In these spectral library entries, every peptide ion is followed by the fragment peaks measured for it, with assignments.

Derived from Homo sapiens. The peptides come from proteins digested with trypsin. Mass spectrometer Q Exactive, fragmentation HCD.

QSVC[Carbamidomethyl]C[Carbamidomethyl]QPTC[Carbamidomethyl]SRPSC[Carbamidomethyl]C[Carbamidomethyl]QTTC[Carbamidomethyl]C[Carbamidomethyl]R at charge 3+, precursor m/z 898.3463
-----
198.087 3 [b(2)-H2O]
208.010 3
210.025 38
212.041 7
216.098 3 [b(2)]
227.007 1
236.041 20
260.041 3
268.013 28
269.012 2
269.159 2
281.123 2
289.095 3
297.155 3 [b(3)-H2O]
298.139 3 [b(3)-NH3]
298.760 1
315.167 5 [b(3)]
315.202 2
321.066 2
351.049 2
367.161 2
383.021 2
384.188 1
401.034 2
419.043 11
430.172 2
449.129 3 [int(C[Carbamidomethyl]C[Carbamidomethyl]Q)]
457.187 2 [b(4)-H2O]
458.171 3 [b(4)-NH3]
576.155 1
697.276 2 [y(5)]
743.294 2 [y(11)++]
745.273 2 [b(6)-H2O]
786.810 3 [y(12)++]
853.349 2
857.328 2
866.328 2
866.829 6 [y(13)++]
878.359 5
887.332 2
890.316 2
892.342 25 [p-H2O+++]
913.375 3
917.855 2
924.377 6
956.877 2 [y(15)-H2O++]
958.369 2
961.173 2
965.878 50 [y(15)++]
966.076 2
1021.894 3
1029.905 5 [y(16)++]
1030.407 9 [y(16)++ isotope]
1031.893 2
1101.916 3
1109.917 9 [y(17)++]
1135.445 2
1167.546 100
1189.943 18 [y(18)++]
1222.474 3
1239.477 6 [y(19)++]
1283.992 2
1329.482 5 [y(10)]
2204.837 2
-----
Conf.: 0.99

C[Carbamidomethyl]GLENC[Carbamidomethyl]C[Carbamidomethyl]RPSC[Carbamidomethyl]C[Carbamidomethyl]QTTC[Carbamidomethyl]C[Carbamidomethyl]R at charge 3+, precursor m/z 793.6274
-----
171.112 5 [int(GL)]
175.107 5
175.119 56 [y(1)]
178.053 28
178.066 5
179.048 10
185.093 5 [int(PS)]
190.064 17 [a(2)]
195.681 4
201.033 8
210.025 20
218.059 100 [b(2)]
243.134 6 [int(LE)]
286.120 5
289.094 6 [int(C[Carbamidomethyl]Q)]
300.112 10
303.147 21 [a(3)]
314.117 5
317.139 6 [y(2)-H2O]
321.070 7 [int(C[Carbamidomethyl]C[Carbamidomethyl])]
331.142 100 [b(3)]
335.148 21 [y(2)]
400.939 4
460.185 19 [b(4)]
495.180 20 [y(3)]
523.163 5 [int(TTC[Carbamidomethyl]C[Carbamidomethyl])]
548.739 7
596.227 23 [y(4)]
622.220 5
665.244 6 [y(10)++]
693.282 10
697.271 41 [y(5)]
708.136 11
743.290 18 [y(11)++]
761.786 88
787.617 6 [p-H2O+++]
788.290 6
808.300 6 [y(6)-NH3]
823.304 40 [y(12)++]
825.328 24 [y(6)]
903.325 60 [y(13)++]
936.449 6
940.397 5
951.824 9 [y(14)-NH3++]
953.326 6
960.346 90 [y(14)++]
973.406 11
974.402 19
985.358 23 [y(7)]
1015.865 21 [y(15)-H2O++]
1016.367 33 [y(15)-NH3++]
1024.869 84 [y(15)++]
1081.410 33 [y(16)++]
1096.465 10
1109.913 25 [y(17)++]
1322.477 17
1329.475 28 [y(10)]
1414.428 32
2109.733 6
-----
Conf.: 0.99

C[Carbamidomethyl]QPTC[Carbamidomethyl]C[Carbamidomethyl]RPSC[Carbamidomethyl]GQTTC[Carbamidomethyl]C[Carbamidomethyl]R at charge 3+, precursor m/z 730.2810
-----
153.066 1
160.054 2
161.038 7
170.092 2
175.119 2 [y(1)]
178.049 2
178.064 58
181.061 17
198.087 10
199.054 1
210.025 2
227.048 4
243.091 1
244.074 2
261.102 2 [a(2)]
271.085 7 [b(2)-H2O]
272.069 12 [b(2)-NH3]
289.096 32 [b(2)]
300.111 1
335.149 3 [y(2)]
344.166 1
460.143 1
505.612 1
536.808 1
574.226 1 [b(9)++]
588.432 1
590.257 1
596.229 8 [y(4)]
634.246 5 [y(15)+++]
634.919 4
675.265 2
691.790 2 [y(11)++]
693.279 2
697.274 6 [y(5)]
712.311 2
724.944 2
771.808 2 [y(12)++]
851.816 9 [y(13)++]
902.346 10 [y(14)++]
905.362 2
907.352 1
928.852 2
941.868 6 [y(15)-H2O++]
942.364 10 [y(15)-NH3++]
950.373 3
950.868 100 [y(15)++]
981.372 2
1006.380 5 [y(16)-NH3++]
1006.896 3
1226.474 7 [y(10)]
1305.448 2
1809.771 1
-----
Conf.: 0.99

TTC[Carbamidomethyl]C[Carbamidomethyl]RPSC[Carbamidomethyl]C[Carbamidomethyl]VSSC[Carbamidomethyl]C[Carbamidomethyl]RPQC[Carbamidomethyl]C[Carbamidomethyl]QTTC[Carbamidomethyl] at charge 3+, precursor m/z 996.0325
-----
210.025 16
219.043 8
262.084 6 [y(2)-H2O]
280.095 100 [y(2)]
289.097 6 [int(QC[Carbamidomethyl])]
319.106 6
321.068 5 [int(C[Carbamidomethyl]C[Carbamidomethyl])]
345.123 22 [b(3)-H2O]
363.132 7 [b(3)]
381.144 15 [y(3)]
449.128 4 [int(QC[Carbamidomethyl]C[Carbamidomethyl])]
456.151 4
473.179 4
491.192 5 [y(4)-H2O]
546.706 5
578.211 4
592.205 8 [b(9)++]
627.750 6
634.200 4
642.249 5
651.232 4 [y(5)-H2O]
679.266 18 [b(5)]
685.256 4 [b(11)++]
863.347 5 [b(7)]
952.857 7
953.374 6
966.858 37 [b(15)++]
997.844 7
1054.380 16 [y(8)]
1055.366 5
1065.417 12
1079.405 18 [b(17)++]
1114.425 5
1115.410 5
1145.420 7 [y(18)-H2O++]
1146.439 7
1159.425 7 [b(18)++]
1183.397 4 [b(9)]
1194.434 12
1225.448 7
1225.943 14
1230.937 5 [b(19)-NH3++]
1239.458 7 [b(19)++]
1239.946 13
1254.479 5 [a(10)]
1282.485 21 [b(10)]
1289.477 23
1303.475 38 [b(20)++]
1331.993 15
1339.996 29
1345.492 6 [b(21)-NH3++]
1345.976 16
1354.001 18 [b(21)++]
1369.522 6 [b(11)]
1370.493 8 [y(10)]
1382.512 14
1383.519 15
1390.524 8
1391.018 16
1396.012 6 [b(22)-NH3++]
1404.509 6 [b(22)++]
1405.033 15
1406.006 7
1619.565 5
-----
Conf.: 0.99